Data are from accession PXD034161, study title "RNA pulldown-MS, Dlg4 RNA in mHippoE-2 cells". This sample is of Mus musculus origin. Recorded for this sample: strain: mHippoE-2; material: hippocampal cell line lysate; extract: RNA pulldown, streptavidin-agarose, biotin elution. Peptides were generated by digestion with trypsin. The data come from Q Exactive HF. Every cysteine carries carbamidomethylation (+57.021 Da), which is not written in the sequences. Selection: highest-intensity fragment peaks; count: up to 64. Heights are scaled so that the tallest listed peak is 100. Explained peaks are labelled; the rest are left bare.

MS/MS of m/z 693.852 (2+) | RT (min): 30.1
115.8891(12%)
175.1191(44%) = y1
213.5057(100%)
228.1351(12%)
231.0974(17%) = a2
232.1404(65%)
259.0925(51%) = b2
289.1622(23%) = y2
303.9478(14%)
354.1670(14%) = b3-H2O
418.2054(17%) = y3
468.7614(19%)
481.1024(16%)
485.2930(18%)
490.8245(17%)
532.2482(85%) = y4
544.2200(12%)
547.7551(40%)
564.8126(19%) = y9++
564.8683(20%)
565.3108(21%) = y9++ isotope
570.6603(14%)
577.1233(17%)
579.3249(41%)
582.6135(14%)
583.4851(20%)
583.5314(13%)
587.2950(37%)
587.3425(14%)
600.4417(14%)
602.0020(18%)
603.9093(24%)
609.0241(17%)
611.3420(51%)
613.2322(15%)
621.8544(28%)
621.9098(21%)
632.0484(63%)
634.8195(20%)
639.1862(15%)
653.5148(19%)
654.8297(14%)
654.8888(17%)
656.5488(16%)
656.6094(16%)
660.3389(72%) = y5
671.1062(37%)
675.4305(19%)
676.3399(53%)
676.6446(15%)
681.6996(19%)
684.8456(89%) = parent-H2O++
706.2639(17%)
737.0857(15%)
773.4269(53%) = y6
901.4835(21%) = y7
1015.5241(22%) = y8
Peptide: EELNQLKNENR, 99%
Mods: none
Calculated monoisotopic mass: 1385.6899 Da
Explained intensity: 34%
Species: Mus musculus